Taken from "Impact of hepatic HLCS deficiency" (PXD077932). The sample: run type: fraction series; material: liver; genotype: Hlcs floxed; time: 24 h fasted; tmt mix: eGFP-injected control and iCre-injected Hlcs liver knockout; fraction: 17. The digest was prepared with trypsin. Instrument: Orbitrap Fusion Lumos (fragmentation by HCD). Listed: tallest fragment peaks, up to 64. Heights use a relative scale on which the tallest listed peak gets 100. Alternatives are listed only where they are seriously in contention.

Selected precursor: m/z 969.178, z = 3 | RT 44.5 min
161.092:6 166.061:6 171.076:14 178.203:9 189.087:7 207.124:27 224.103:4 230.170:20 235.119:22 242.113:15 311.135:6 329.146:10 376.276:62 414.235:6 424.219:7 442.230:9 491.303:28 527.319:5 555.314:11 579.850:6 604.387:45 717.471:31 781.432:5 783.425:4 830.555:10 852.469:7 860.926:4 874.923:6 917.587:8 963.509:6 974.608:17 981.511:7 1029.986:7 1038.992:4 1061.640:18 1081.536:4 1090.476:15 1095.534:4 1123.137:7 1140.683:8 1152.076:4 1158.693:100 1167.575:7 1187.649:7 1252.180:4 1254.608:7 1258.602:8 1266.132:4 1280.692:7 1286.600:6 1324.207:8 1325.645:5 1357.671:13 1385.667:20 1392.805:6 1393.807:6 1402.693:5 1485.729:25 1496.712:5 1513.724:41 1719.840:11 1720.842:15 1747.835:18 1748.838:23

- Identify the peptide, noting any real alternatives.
  TSASGEEANSRPVVQPHPSGSLIIDK(tmt) 99%

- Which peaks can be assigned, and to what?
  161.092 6 a2
166.061 6 ?
171.076 14 b2-H2O
178.203 9 ?
189.087 7 b2
207.124 27 int. PH-CO
224.103 4 ?
230.170 20 whole tag
235.119 22 int. PH
242.113 15 b3-H2O
311.135 6 ?
329.146 10 b4-H2O
376.276 62 y1
414.235 6 ?
424.219 7 ?
442.230 9 int. PSGSL
491.303 28 y2
527.319 5 ?
555.314 11 int. PSGSLI
579.850 6 y9^2+
604.387 45 y3
717.471 31 y4
781.432 5 ?
783.425 4 ?
830.555 10 y5
852.469 7 ?
860.926 4 ?
874.923 6 ?
917.587 8 y6
963.509 6 p-NH3^3+
974.608 17 y7
981.511 7 ?
1029.986 7 b21-NH3^2+
1038.992 4 ?
1061.640 18 y8
1081.536 4 ?
1090.476 15 b11
1095.534 4 ?
1123.137 7 ?
1140.683 8 y9-H2O
1152.076 4 ?
1158.693 100 y9
1167.575 7 ?
1187.649 7 ?
1252.180 4 ?
1254.608 7 ?
1258.602 8 a13
1266.132 4 ?
1280.692 7 ?
1286.600 6 b13
1324.207 8 ?
1325.645 5 ?
1357.671 13 a14
1385.667 20 b14
1392.805 6 y11
1393.807 6 y11 M+1
1402.693 5 ?
1485.729 25 a15
1496.712 5 ?
1513.724 41 b15
1719.840 11 a17
1720.842 15 a17 M+1
1747.835 18 b17
1748.838 23 b17 M+1